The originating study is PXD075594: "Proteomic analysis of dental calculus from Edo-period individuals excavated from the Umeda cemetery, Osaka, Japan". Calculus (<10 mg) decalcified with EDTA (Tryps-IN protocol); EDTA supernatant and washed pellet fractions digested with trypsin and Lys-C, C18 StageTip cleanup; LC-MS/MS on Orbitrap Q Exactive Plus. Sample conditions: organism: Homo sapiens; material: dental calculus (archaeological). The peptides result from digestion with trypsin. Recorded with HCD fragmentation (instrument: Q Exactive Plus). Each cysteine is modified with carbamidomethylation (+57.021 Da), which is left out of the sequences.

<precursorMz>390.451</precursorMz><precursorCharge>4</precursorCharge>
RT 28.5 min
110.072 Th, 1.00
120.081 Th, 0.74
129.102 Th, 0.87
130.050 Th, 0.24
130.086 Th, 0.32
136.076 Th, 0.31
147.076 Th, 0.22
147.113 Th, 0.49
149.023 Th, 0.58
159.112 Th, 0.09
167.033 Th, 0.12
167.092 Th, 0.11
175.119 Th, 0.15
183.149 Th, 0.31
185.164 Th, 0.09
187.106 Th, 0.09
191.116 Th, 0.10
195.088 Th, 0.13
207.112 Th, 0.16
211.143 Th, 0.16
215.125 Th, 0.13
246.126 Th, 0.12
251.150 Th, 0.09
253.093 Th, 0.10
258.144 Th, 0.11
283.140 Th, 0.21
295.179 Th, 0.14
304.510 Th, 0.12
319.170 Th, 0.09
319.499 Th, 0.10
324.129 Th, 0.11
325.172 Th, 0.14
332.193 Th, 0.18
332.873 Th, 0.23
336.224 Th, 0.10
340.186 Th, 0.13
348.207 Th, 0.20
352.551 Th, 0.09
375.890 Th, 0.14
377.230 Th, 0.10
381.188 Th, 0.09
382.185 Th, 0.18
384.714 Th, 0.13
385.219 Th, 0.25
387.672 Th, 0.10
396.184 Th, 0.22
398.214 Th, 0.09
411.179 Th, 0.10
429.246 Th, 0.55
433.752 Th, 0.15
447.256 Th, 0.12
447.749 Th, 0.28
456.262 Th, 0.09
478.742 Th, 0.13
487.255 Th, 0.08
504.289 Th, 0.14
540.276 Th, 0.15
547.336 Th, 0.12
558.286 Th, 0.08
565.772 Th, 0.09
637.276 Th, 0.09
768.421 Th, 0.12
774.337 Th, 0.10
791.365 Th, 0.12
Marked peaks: y1 +K = 147.113, y3 +GQ = 332.193, y4 +P = 429.246, y4²⁺ = 215.125, y5 +E = 558.286, y7 +PL = 768.421, y7²⁺ = 384.714, b3 +CLH = 411.179, b7 = 791.365, b7²⁺ = 396.184, b10²⁺ +PLE = 565.772, y1-H2O = 129.102, y1-NH3 = 130.086, y2-NH3 = 258.144, y5-H2O = 540.276, a2 = 246.126, internal PGQ = 283.140, internal PLE = 340.186, internal HSVG = 381.188, imm. H = 110.072
Leading candidate: CLHSVGHPLEPGQK
Match probability: 90%
Competing matches: n/a
Modified residues: only the fixed ones
Calculated monoisotopic mass: 1557.7722 Da
Cleavages seen: 6 of 13